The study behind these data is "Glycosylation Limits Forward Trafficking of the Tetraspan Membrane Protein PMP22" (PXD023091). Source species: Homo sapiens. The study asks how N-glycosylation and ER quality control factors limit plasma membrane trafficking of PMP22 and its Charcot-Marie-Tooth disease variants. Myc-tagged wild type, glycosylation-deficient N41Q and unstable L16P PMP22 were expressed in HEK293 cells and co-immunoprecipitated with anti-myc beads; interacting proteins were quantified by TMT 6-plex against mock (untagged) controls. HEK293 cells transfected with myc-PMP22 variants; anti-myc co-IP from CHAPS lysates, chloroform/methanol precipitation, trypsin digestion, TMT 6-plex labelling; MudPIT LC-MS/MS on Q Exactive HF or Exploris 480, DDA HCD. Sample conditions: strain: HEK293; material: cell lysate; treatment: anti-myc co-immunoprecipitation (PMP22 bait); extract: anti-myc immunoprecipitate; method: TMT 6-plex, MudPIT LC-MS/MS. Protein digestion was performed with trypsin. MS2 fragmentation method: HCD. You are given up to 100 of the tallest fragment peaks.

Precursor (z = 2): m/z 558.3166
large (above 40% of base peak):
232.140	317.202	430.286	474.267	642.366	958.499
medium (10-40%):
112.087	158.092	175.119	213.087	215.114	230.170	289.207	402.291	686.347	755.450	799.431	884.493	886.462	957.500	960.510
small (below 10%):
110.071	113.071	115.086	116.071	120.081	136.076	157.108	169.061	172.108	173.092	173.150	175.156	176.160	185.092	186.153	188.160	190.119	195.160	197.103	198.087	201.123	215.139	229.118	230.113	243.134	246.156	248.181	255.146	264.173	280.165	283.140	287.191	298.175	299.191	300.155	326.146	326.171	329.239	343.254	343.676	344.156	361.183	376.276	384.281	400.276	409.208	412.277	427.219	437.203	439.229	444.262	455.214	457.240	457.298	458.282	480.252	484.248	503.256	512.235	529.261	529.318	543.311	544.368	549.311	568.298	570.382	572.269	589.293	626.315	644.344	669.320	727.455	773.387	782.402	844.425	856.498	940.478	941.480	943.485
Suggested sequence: (+229.16)-VTPDLEGR, 40%; or (+229.16)-VTPDLGER, 35%
Precursor neutral mass: 1114.619 Da
Ions assigned for the leading candidate: 112.087: imm(R-NH3) | 157.108: y1-H2O | 158.092: y1-NH3 | 175.119: y1 | 185.092: internal PD-CO | 201.123: internal DL-CO | 213.087: internal PD | 215.114: y2-NH3 | 215.139: internal LE-CO | 229.118: internal DL | 230.170: intact tag | 232.140: y2 | 243.134: internal LE | 300.155: internal LEG | 326.171: internal PDL | 329.239: b1 | 343.676: y6++ | 344.156: y3-NH3 | 361.183: y3 | 402.291: a2 | 412.277: b2-H2O | 427.219: internal TPDL | 430.286: b2 | 455.214: internal PDLE | 457.240: y4-NH3 | 474.267: y4 | 512.235: internal PDLEG | 549.311: precursor-H2O++ | 572.269: y5-NH3 | 589.293: y5 | 642.366: b4 | 669.320: y6-NH3 | 686.347: y6 | 727.455: a5 | 755.450: b5 | 856.498: a6 | 884.493: b6